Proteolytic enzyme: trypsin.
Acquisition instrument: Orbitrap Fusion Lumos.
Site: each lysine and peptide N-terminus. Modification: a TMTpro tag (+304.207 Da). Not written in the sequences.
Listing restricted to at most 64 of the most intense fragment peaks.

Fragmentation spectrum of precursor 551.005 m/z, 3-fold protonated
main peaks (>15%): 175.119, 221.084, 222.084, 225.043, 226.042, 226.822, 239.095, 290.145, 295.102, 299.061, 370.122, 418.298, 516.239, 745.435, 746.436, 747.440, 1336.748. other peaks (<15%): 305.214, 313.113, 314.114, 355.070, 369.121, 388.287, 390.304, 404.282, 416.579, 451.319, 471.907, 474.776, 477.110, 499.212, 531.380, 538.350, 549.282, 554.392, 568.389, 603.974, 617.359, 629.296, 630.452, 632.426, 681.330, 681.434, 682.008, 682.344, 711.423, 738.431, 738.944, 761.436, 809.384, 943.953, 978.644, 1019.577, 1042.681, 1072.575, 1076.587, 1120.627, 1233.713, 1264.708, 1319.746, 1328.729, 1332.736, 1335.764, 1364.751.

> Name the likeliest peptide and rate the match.
IITAKPEDR
Confidence: secure

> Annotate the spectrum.
175.119: y1, 290.145: y2, 516.239: y4, 474.776: y5^2, 1019.577: y6, 1120.627: y7, 1233.713: y8, 617.359: y8^2, 418.298: b1, 531.380: b2, 632.426: b3, 568.389: b5^2, 681.434: b7^2, 738.944: b8^2, 499.212: y4-NH3, 390.304: a1, 305.214: tag ion

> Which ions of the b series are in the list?
b1, b2, b3, b5, b7 and b8.